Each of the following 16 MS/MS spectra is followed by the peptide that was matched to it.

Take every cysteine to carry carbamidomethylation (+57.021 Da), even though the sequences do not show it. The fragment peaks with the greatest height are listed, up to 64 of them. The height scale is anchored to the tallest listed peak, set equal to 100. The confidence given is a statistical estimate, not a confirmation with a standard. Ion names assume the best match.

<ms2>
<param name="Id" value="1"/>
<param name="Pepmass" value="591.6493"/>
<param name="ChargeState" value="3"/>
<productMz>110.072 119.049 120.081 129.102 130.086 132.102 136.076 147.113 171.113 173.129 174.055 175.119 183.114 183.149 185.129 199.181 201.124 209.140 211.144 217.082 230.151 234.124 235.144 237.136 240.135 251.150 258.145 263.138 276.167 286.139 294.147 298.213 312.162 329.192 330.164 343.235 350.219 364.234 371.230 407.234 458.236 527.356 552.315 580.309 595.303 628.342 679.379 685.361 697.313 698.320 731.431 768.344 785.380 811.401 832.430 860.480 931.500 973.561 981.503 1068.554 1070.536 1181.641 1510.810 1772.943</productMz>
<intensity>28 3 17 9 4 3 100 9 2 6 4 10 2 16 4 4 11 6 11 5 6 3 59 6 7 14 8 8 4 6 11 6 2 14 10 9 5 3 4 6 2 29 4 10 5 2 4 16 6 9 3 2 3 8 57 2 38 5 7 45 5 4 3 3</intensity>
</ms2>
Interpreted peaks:
175.119: y1 +R
329.192: y3 +GP
458.236: y4 +E
628.342: y6 +AV
685.361: y7 +G
832.430: y8 +F
931.500: y9 +V
1068.554: y10 +H
1181.641: y11 +L
1510.810: y14 +TDI
263.138: b2 +YV
312.162: y3-NH3
235.144: a2
171.113: internal AV
173.129: internal VT-CO
183.114: internal VT-H2O
201.124: internal VT
209.140: internal HV-CO
217.082: internal TD
237.136: internal HV
251.150: internal LH
286.139: internal VEG
330.164: internal TDI
350.219: internal LHV
364.234: internal ILH
110.072: imm(H)
120.081: imm(F)
136.076: imm(Y)
Likeliest peptide: YVTDILHVFGAVEGPR
Confidence: very strong, 99%
Modified residues: none
Molecular formula: C82H125N21O23
Calculated monoisotopic mass: 1771.9257 Da
Precursor mass error: +0.2 ppm
Bonds covered: 10 of 15
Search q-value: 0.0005

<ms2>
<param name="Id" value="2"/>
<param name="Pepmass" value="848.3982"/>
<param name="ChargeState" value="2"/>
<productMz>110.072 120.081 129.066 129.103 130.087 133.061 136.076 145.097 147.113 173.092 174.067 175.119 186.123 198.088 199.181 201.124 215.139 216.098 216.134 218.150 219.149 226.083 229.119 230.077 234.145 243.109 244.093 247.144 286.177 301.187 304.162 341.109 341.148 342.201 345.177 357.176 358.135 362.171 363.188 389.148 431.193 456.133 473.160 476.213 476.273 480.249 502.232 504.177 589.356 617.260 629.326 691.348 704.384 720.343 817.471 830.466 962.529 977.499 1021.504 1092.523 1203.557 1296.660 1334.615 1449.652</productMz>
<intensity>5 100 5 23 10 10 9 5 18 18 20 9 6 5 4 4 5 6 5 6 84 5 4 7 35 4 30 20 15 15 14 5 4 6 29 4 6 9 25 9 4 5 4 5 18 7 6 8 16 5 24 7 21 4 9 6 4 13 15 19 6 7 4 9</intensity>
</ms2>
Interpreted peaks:
147.113: y1 +K
234.145: y2 +S
363.188: y3 +E
476.273: y4 +I
589.356: y5 +L
704.384: y6 +D
817.471: y7 +I
977.499: y8 +C
1092.523: y9 +D
1334.615: y11 +NQ
1449.652: y12 +D
247.144: b2 +FV
362.171: b3 +D
476.213: b4 +N
129.103: y1-H2O
130.087: y1-NH3
216.134: y2-H2O
345.177: y3-H2O
480.249: y8-H2O++
1203.557: y10-NH3
219.149: a2
201.124: internal ID-CO
216.098: internal QD-CO
229.119: internal ID
230.077: internal DN
243.109: internal NQ
244.093: internal QD
342.201: internal IDL
358.135: internal DNQ
389.148: internal DCI
473.160: internal DNQD
502.232: internal CIDL
504.177: internal DCID
120.081: imm(F)
Likeliest peptide: FVDNQDCIDLIESK
Confidence: very strong, 99%
Modified residues: only the fixed ones
Molecular formula: C72H114N18O27S
Calculated monoisotopic mass: 1694.7822 Da
Precursor mass error: -0.2 ppm
Bonds covered: 12 of 13
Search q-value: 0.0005

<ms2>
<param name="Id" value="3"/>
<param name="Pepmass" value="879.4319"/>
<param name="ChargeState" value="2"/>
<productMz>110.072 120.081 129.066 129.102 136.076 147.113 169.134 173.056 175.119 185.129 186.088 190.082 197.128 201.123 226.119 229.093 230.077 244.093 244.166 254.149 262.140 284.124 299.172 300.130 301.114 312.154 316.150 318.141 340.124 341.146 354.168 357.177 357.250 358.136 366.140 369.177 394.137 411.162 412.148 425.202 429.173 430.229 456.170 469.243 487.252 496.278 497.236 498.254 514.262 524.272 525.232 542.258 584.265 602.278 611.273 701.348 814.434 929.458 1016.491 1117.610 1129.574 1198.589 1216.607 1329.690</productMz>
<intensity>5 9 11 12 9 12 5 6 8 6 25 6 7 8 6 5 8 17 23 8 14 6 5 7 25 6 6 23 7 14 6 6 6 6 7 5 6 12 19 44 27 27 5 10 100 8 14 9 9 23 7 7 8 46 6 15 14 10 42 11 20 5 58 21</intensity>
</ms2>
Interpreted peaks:
147.113: y1 +K
262.140: y2 +D
430.229: y4 +PA
487.252: y5 +G
602.278: y6 +D
701.348: y7 +V
814.434: y8 +L
929.458: y9 +D
1016.491: y10 +S
1129.574: y11 +I
1216.607: y12 +S
1329.690: y13 +I
129.066: b2 +AG
244.093: b3 +D
301.114: b4 +G
429.173: b5 +Q
542.258: b6 +I
129.102: y1-H2O
316.150: y3-NH3
469.243: y5-H2O
584.265: y6-H2O
1198.589: y12-H2O
411.162: b5-H2O
412.148: b5-NH3
525.232: b6-NH3
611.273: b7-H2O
514.262: a6
173.056: internal GD
186.088: internal GQ
201.123: internal IS
226.119: internal GPA
230.077: internal GDG
284.124: internal PAD
299.172: internal GQI
341.146: internal DGPA
358.136: internal GDGQ
369.177: internal VDGP
Likeliest peptide: AGDGQISISDLVDGPADK
Confidence: very strong, 99%
Modified residues: none
Molecular formula: C73H120N20O30
Calculated monoisotopic mass: 1756.8479 Da
Precursor mass error: +0.8 ppm
Bonds covered: 15 of 17
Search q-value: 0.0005

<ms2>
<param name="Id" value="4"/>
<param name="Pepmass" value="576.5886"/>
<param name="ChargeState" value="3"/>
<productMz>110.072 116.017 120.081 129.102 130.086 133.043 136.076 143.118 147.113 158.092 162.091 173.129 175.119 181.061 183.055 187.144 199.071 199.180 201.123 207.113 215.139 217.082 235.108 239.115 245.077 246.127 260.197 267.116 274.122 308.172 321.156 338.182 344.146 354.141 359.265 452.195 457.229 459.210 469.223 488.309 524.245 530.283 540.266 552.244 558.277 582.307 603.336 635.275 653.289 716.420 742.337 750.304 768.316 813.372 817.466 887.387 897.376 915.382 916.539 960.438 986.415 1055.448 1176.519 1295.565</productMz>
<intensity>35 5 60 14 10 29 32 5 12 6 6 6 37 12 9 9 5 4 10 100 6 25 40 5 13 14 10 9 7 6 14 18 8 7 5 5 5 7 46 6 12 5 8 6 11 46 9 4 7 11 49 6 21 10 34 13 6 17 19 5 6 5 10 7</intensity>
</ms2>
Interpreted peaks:
175.119: y1 +R
338.182: y2 +Y
469.223: y3 +M
582.307: y4 +L
742.337: y5 +C
813.372: y6 +A
960.438: y7 +F
1176.519: y9 +TD
245.077: b2 +DE
552.244: b5 +GLH
653.289: b6 +T
768.316: b7 +D
915.382: b8 +F
986.415: b9 +A
158.092: y1-NH3
321.156: y2-NH3
452.195: y3-NH3
1295.565: y10-H2O
635.275: b6-H2O
750.304: b7-H2O
897.376: b8-H2O
217.082: a2
524.245: a5
887.387: a8
239.115: internal HT
246.127: internal CL-CO
274.122: internal CL
308.172: internal GLH
354.141: internal HTD
110.072: imm(H)
120.081: imm(F)
133.043: imm(C(cam))
136.076: imm(Y)
Likeliest peptide: DEGLHTDFACLMYR
Confidence: very strong, 99%
Modified residues: only the fixed ones
Molecular formula: C74H110N20O24S2
Calculated monoisotopic mass: 1726.7443 Da
Precursor mass error: -0.2 ppm
Bonds covered: 10 of 13
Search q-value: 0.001

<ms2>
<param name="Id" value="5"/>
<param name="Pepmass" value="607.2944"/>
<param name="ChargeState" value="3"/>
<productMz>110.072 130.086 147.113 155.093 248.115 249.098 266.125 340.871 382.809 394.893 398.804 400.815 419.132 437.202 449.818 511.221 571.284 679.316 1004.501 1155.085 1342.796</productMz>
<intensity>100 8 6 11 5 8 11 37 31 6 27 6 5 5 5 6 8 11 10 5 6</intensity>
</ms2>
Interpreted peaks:
147.113: y1 +K
1004.501: y11
571.284: y12++ +H
266.125: b2 +HQ
511.221: b5 +SSA
679.316: b7 +PA
437.202: b9++ +HG
130.086: y1-NH3
248.115: b2-H2O
249.098: b2-NH3
110.072: imm(H)
Likeliest peptide: HQSSAPAHGGAAGDQSTLK
Confidence: strong, 90%
Modified residues: none
Molecular formula: C74H118N26O28
Calculated monoisotopic mass: 1818.8609 Da
Precursor mass error: +0.3 ppm
Bonds covered: 6 of 18
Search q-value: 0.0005
Taxon: Spodoptera frugiperda

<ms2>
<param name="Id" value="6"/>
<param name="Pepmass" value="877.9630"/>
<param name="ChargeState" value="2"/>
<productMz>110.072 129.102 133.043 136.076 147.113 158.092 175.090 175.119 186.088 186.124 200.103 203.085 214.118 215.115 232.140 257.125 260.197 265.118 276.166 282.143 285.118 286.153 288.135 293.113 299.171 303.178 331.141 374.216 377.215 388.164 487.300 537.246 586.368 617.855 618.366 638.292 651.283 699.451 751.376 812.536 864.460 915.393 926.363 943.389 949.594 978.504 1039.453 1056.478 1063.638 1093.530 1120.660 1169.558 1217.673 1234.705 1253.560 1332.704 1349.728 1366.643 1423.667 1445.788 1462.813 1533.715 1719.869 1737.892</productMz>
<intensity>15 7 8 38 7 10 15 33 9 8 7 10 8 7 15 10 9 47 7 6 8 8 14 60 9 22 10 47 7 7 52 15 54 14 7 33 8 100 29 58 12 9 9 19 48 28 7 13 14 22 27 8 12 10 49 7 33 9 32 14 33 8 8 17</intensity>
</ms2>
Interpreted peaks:
175.119: y1 +R
232.140: y2 +G
303.178: y3 +A
374.216: y4 +A
487.300: y5 +L
586.368: y6 +V
699.451: y7 +I
812.536: y8 +I
949.594: y9 +H
1063.638: y10 +N
1120.660: y11 +G
1234.705: y12 +N
617.855: y12++
1349.728: y13 +D
1462.813: y14 +L
293.113: b2 +YE
943.389: b8
1056.478: b9 +I
1169.558: b10 +I
158.092: y1-NH3
215.115: y2-NH3
286.153: y3-NH3
1217.673: y12-NH3
1332.704: y13-NH3
1445.788: y14-NH3
926.363: b8-NH3
1039.453: b9-NH3
265.118: a2
915.393: a8
200.103: internal AAG
110.072: imm(H)
136.076: imm(Y)
Likeliest peptide: YELDNGNHIIVLAAGR
Confidence: very strong, 99%
Modified residues: none
Molecular formula: C77H123N23O24
Calculated monoisotopic mass: 1753.9111 Da
Precursor mass error: +0.2 ppm
Bonds covered: 14 of 15
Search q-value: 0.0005
Taxon: Spodoptera frugiperda

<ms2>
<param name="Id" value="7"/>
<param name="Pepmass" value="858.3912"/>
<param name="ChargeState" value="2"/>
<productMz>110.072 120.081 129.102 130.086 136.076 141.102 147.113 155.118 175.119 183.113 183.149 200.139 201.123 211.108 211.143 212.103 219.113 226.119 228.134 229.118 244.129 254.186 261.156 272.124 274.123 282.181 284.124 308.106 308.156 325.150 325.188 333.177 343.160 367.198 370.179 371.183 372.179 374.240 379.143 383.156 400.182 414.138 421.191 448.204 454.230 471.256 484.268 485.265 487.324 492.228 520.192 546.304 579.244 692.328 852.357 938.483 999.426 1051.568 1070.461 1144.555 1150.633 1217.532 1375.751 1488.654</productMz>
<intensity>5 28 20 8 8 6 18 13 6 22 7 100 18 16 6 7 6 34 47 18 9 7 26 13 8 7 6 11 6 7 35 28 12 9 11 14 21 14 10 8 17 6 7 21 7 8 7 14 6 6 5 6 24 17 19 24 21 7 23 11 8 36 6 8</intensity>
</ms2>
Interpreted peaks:
147.113: y1 +K
333.177: y3 +GE
448.204: y4 +D
579.244: y5 +M
692.328: y6 +L
852.357: y7 +C
999.426: y8 +F
1070.461: y9 +A
1217.532: y10 +F
1488.654: y13 +DGV
228.134: b2 +NL
343.160: b3 +D
400.182: b4 +G
129.102: y1-H2O
130.086: y1-NH3
211.108: b2-NH3
325.150: b3-H2O
383.156: b4-NH3
200.139: a2
201.123: internal LD-CO
219.113: internal FA
229.118: internal LD
272.124: internal DGV
274.123: internal CL
308.106: internal FC
379.143: internal AFC
421.191: internal FCL
492.228: internal AFCL
520.192: internal CLMD
120.081: imm(F)
Likeliest peptide: NLDGVFAFCLMDGEK
Confidence: very strong, 99%
Modified residues: only the fixed ones
Molecular formula: C75H114N18O24S2
Calculated monoisotopic mass: 1714.7695 Da
Precursor mass error: -1.0 ppm
Bonds covered: 12 of 14
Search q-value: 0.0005

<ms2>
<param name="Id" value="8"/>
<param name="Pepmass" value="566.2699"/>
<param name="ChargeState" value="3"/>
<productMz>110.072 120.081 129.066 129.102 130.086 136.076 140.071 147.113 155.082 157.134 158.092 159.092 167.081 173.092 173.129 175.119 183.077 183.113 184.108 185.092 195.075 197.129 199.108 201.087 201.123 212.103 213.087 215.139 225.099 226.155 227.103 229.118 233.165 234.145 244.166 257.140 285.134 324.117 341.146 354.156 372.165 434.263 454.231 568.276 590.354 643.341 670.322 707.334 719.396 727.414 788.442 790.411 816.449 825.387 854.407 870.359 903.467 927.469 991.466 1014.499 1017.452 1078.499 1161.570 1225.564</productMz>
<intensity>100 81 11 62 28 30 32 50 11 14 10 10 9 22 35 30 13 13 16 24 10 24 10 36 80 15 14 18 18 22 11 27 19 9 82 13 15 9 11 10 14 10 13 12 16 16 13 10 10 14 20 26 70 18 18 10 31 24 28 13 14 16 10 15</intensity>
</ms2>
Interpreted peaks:
147.113: y1 +K
244.166: y2 +P
707.334: y6
854.407: y7 +F
991.466: y8 +H
1078.499: y9 +S
1225.564: y10 +F
129.102: y1-H2O
130.086: y1-NH3
226.155: y2-H2O
643.341: y6-CH4SO
790.411: y7-CH4SO
927.469: y8-CH4SO
1014.499: y9-CH4SO
1161.570: y10-CH4SO
212.103: b2-H2O
213.087: b2-NH3
341.146: b3-H2O
454.231: b4-H2O
825.387: b7-H2O
354.156: internal FSH-H2O
372.165: internal FSH
110.072: imm(H)
120.081: imm(F)
Likeliest peptide: QTEIFSHFM[Oxidation]TNTPK
Confidence: very strong, 99%
Modified residues: oxidation on M9
Molecular formula: C75H113N19O24S
Calculated monoisotopic mass: 1695.7927 Da
Precursor mass error: -2.8 ppm
Bonds covered: 7 of 13
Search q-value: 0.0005

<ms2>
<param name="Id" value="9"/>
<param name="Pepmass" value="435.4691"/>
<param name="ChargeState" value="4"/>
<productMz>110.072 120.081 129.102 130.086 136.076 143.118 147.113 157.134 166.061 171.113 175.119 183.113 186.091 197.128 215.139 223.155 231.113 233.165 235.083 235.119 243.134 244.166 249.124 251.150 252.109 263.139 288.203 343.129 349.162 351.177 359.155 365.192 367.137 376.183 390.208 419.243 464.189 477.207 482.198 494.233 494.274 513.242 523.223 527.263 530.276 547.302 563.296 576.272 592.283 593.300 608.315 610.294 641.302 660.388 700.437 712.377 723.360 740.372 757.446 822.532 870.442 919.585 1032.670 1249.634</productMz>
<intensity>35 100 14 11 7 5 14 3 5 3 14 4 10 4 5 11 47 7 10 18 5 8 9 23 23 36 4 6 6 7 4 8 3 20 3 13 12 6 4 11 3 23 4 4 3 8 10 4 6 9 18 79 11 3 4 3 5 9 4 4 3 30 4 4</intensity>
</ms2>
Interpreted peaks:
147.113: y1 +K
513.242: y4 +HND
610.294: y5 +P
870.442: y7 +FL
1249.634: y10 +HIE
376.183: b3 +EFV
740.372: b6 +NHI
129.102: y1-H2O
130.086: y1-NH3
359.155: y3-NH3
592.283: y5-H2O
249.124: a2
712.377: a6
215.139: internal IE-CO
223.155: internal HI-CO
235.119: internal PH
243.134: internal IE
251.150: internal HI
252.109: internal NH
349.162: internal PHN
351.177: internal VNH
365.192: internal NHI
367.137: internal HND
464.189: internal PHND
494.233: internal NHIE
527.263: internal HIEF
110.072: imm(H)
120.081: imm(F)
Likeliest peptide: EFVNHIEFLPHNDK
Confidence: very strong, 99%
Modified residues: none
Molecular formula: C80H115N21O23
Calculated monoisotopic mass: 1737.8475 Da
Precursor mass error: -0.1 ppm
Bonds covered: 7 of 13
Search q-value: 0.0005
Taxon: Spodoptera frugiperda

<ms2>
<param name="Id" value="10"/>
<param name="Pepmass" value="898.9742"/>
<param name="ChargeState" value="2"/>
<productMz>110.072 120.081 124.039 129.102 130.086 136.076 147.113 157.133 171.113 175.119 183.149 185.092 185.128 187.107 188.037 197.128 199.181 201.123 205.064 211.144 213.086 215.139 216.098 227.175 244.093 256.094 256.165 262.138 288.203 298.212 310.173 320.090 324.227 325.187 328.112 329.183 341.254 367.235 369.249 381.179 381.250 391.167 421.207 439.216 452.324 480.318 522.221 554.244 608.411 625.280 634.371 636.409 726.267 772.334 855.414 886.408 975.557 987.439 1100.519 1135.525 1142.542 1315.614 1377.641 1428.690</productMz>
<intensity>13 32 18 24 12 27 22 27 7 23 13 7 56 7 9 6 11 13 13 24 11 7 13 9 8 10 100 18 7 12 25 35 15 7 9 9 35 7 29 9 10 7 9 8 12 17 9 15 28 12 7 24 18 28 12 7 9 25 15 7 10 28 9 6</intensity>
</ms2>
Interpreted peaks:
147.113: y1 +K
310.173: y2 +Y
439.216: y3 +E
554.244: y4 +D
625.280: y5 +A
987.439: y8 +SQF
1100.519: y9 +L
1315.614: y11 +SQ
1428.690: y12 +I
185.128: b2 +LA
256.165: b3 +A
369.249: b4 +I
129.102: y1-H2O
130.086: y1-NH3
421.207: y3-H2O
157.133: a2
341.254: a4
199.181: internal II-CO
201.123: internal IS
216.098: internal SQ
227.175: internal II
298.212: internal AII
329.183: internal ISQ
120.081: imm(F)
136.076: imm(Y)
Likeliest peptide: LAAIISQLSQFADEYK
Confidence: very strong, 99%
Modified residues: none
Molecular formula: C82H129N19O26
Calculated monoisotopic mass: 1795.9356 Da
Precursor mass error: -1.0 ppm
Bonds covered: 11 of 15
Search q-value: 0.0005

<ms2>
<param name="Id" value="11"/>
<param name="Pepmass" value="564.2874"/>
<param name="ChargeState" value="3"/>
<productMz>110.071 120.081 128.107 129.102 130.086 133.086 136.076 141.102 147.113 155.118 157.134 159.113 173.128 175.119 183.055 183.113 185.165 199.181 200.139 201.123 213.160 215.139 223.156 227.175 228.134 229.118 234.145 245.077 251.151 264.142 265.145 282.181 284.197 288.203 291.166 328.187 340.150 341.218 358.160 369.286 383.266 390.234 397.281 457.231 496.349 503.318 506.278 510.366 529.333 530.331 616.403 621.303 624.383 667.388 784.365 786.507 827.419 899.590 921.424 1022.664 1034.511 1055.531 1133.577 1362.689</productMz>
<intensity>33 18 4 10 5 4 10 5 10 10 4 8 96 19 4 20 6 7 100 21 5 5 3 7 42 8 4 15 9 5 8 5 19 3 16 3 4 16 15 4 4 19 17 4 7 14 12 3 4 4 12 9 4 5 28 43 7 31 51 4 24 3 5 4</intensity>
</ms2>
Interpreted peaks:
175.119: y1 +R
506.278: y4 +MTV
621.303: y5 +D
784.365: y6 +Y
921.424: y7 +H
1034.511: y8 +L
1133.577: y9 +V
201.123: b2 +SL
183.113: b2-H2O
173.128: a2
328.187: internal DLV
340.150: internal LED-H2O
358.160: internal LED
457.231: internal EDLV
110.071: imm(H)
136.076: imm(Y)
Likeliest peptide: SLEDLVLHYDMTVR
Confidence: very strong, 99%
Modified residues: none
Molecular formula: C74H119N19O24S
Calculated monoisotopic mass: 1689.8396 Da
Precursor mass error: +0.5 ppm
Bonds covered: 8 of 13
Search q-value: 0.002

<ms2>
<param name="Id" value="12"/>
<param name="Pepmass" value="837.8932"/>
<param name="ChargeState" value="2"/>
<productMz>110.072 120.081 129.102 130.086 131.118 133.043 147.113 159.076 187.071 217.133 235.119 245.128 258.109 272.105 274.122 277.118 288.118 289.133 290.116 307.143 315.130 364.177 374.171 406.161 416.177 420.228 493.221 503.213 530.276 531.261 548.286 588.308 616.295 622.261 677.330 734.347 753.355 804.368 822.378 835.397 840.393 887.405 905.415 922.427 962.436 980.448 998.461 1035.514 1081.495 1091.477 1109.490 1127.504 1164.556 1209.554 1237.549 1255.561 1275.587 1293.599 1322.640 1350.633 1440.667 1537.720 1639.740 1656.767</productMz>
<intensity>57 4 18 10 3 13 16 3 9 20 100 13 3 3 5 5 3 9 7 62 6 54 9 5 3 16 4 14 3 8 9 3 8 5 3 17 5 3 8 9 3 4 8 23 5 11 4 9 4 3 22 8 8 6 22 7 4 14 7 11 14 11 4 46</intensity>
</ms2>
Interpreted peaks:
147.113: y1 +K
307.143: y2 +C
420.228: y3 +L
548.286: y4 +Q
677.330: y5 +E
734.347: y6 +G
835.397: y7 +T
922.427: y8 +S
1035.514: y9 +L
1164.556: y10 +E
1293.599: y11 +E
1440.667: y12 +F
1537.720: y13 +P
235.119: b2 +HP
753.355: b6
840.393: b7 +S
998.461: b9 +TG
1127.504: b10 +E
1255.561: b11 +Q
129.102: y1-H2O
130.086: y1-NH3
289.133: y2-H2O
290.116: y2-NH3
530.276: y4-H2O
531.261: y4-NH3
1275.587: y11-H2O
364.177: b3-H2O
493.221: b4-H2O
622.261: b5-H2O
822.378: b7-H2O
980.448: b9-H2O
1109.490: b10-H2O
1237.549: b11-H2O
1350.633: b12-H2O
159.076: internal TG
187.071: internal GE
217.133: internal PF-CO
245.128: internal PF
258.109: internal EQ
274.122: internal LC
277.118: internal FE
288.118: internal TGE
315.130: internal GEQ
374.171: internal PFE
406.161: internal FEE
416.177: internal TGEQ
503.213: internal PFEE
616.295: internal PFEEL
110.072: imm(H)
120.081: imm(F)
133.043: imm(C(cam))
Likeliest peptide: HPFEELSTGEQLCK
Confidence: very strong, 99%
Modified residues: only the fixed ones
Molecular formula: C72H111N19O25S
Calculated monoisotopic mass: 1673.7719 Da
Precursor mass error: -0.0 ppm
Bonds covered: 13 of 13
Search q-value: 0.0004

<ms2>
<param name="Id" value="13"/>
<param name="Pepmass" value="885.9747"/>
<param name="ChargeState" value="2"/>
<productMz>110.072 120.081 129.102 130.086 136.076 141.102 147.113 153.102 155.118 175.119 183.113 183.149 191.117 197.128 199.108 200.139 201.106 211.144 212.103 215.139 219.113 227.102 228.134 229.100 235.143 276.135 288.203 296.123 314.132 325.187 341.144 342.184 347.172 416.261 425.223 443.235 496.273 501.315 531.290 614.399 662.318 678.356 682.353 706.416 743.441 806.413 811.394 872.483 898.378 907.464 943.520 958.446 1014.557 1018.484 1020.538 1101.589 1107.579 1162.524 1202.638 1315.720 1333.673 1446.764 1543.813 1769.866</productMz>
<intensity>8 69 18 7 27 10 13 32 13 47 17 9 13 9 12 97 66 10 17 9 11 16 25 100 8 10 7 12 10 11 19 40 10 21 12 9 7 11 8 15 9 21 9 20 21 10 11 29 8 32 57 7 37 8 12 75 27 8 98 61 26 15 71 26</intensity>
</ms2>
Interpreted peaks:
175.119: y1 +R
501.315: y4 +NIV
614.399: y5 +I
743.441: y6 +E
872.483: y7 +E
943.520: y8 +A
1014.557: y9 +A
1101.589: y10 +S
1202.638: y11 +T
1315.720: y12 +L
1446.764: y13 +M
1543.813: y14 +P
228.134: b2 +NI
325.187: b3 +P
811.394: b8-NH3
200.139: a2
183.149: internal IP-CO
197.128: internal LT-H2O
201.106: internal PM-CO
211.144: internal IP
215.139: internal LT
229.100: internal PM
342.184: internal IPM
443.235: internal PMLT
Likeliest peptide: NIPMLTSAAEEINIVR
Confidence: very strong, 99%
Modified residues: none
Molecular formula: C76H131N21O25S
Calculated monoisotopic mass: 1769.9346 Da
Precursor mass error: +0.2 ppm
Bonds covered: 12 of 15
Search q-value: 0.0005
Taxon: Spodoptera frugiperda

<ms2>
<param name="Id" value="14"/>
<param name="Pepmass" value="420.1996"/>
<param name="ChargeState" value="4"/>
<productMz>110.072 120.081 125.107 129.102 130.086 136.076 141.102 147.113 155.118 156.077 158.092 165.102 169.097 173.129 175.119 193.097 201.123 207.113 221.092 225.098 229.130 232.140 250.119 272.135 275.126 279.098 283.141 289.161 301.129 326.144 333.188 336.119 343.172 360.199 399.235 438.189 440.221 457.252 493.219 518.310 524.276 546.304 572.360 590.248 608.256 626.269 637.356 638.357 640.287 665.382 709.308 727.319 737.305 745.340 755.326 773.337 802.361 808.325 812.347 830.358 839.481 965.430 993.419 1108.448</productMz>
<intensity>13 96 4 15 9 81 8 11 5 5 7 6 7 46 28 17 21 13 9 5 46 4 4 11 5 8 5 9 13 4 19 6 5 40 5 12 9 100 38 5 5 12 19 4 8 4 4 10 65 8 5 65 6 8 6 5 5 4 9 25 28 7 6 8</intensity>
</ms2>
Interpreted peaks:
175.119: y1 +R
289.161: y2 +N
360.199: y3 +A
457.252: y4 +P
229.130: y4++
301.129: b2 +YH
438.189: b3 +H
626.269: b5 +ST
773.337: b6 +F
830.358: b7 +G
993.419: b8 +Y
1108.448: b9 +D
158.092: y1-NH3
272.135: y2-NH3
343.172: y3-NH3
440.221: y4-NH3
608.256: b5-H2O
755.326: b6-H2O
812.347: b7-H2O
745.340: a6
802.361: a7
965.430: a8
141.102: internal PA-CO
169.097: internal PA
193.097: internal GY-CO
221.092: internal GY
225.098: internal HS
275.126: internal HH
279.098: internal YD
283.141: internal PAN
326.144: internal HST
336.119: internal GYD
110.072: imm(H)
120.081: imm(F)
136.076: imm(Y)
Likeliest peptide: YHHSTFGYDIPANR
Confidence: very strong, 99%
Modified residues: none
Molecular formula: C76H104N22O22
Calculated monoisotopic mass: 1676.7696 Da
Precursor mass error: -0.2 ppm
Bonds covered: 11 of 13
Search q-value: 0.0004

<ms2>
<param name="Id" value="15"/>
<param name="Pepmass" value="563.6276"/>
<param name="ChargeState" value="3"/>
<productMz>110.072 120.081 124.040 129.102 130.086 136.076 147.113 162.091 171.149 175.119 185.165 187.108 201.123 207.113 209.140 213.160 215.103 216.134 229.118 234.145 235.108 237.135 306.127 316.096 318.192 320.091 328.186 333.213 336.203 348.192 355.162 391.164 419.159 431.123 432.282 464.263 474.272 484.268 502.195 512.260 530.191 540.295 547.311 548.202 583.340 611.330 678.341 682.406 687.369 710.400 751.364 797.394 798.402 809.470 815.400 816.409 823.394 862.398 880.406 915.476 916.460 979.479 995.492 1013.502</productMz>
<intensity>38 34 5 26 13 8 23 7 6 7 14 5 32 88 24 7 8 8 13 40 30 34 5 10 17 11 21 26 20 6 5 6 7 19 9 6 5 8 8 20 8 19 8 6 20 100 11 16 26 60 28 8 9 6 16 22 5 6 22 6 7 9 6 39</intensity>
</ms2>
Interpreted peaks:
147.113: y1 +K
234.145: y2 +S
333.213: y3 +V
432.282: y4 +V
547.311: y5 +D
751.364: y7 +GM[Oxidation]
880.406: y8 +E
979.479: y9 +V
237.135: b2 +HV
336.203: b3 +V
540.295: b5 +FG
611.330: b6 +A
710.400: b7 +V
809.470: b8 +V
129.102: y1-H2O
130.086: y1-NH3
216.134: y2-H2O
687.369: y7-CH4SO
816.409: y8-CH4SO
862.398: y8-H2O
915.476: y9-CH4SO
318.192: b3-H2O
209.140: a2
583.340: a6
682.406: a7
187.108: internal VS
201.123: internal VE-CO
215.103: internal DV
229.118: internal VE
320.091: internal GM[Oxidation]D
328.186: internal VVE
419.159: internal GM[Oxidation]DV
110.072: imm(H)
120.081: imm(F)
Likeliest peptide: HVVFGAVVEGM[Oxidation]DVVSK
Confidence: very strong, 99%
Modified residues: oxidation on M11
Molecular formula: C75H121N19O23S
Calculated monoisotopic mass: 1687.8603 Da
Precursor mass error: +0.4 ppm
Bonds covered: 12 of 15
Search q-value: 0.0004

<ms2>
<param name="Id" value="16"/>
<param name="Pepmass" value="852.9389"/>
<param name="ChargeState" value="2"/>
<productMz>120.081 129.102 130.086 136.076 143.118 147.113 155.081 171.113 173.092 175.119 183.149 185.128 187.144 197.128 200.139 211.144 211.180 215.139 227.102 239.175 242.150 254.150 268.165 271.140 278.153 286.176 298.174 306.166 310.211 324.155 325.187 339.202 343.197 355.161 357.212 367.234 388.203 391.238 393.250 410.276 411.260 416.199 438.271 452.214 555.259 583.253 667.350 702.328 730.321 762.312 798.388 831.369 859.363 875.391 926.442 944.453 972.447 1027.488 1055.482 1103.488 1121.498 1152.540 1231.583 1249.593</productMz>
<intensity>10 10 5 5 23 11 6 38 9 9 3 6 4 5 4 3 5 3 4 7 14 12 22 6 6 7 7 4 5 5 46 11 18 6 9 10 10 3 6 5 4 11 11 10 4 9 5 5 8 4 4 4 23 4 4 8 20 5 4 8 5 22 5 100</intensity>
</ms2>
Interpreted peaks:
147.113: y1 +K
278.153: y2 +M
391.238: y3 +L
667.350: y5 +FE
798.388: y6 +M
926.442: y7 +Q
1055.482: y8 +E
1152.540: y9 +P
1249.593: y10 +P
171.113: b2 +AV
242.150: b3 +A
343.197: b4 +T
129.102: y1-H2O
130.086: y1-NH3
1231.583: y10-H2O
325.187: b4-H2O
438.271: b5-H2O
143.118: a2
155.081: internal AT-H2O
173.092: internal AT
183.149: internal LP-CO
187.144: internal TL-CO
197.128: internal TL-H2O
211.144: internal LP
215.139: internal TL
227.102: internal PE
268.165: internal ATL-H2O
286.176: internal ATL
324.155: internal PPE
355.161: internal PEQ
452.214: internal PPEQ
583.253: internal PPEQM
730.321: internal PPEQMF
762.312: internal PEQMFE
120.081: imm(F)
Likeliest peptide: AVATLPPEQMFELMK
Confidence: very strong, 99%
Modified residues: none
Molecular formula: C77H125N17O22S2
Calculated monoisotopic mass: 1703.8627 Da
Precursor mass error: +0.3 ppm
Bonds covered: 12 of 14
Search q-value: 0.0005

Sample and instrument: Organisms in this study: Spodoptera frugiperda and Trichoplusia ni. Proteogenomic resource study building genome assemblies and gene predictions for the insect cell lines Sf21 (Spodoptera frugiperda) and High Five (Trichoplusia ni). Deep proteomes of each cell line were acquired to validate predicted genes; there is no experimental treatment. Peptides were generated by digestion with trypsin. Fragments with a clear isotope pattern were recalculated as singly charged ions.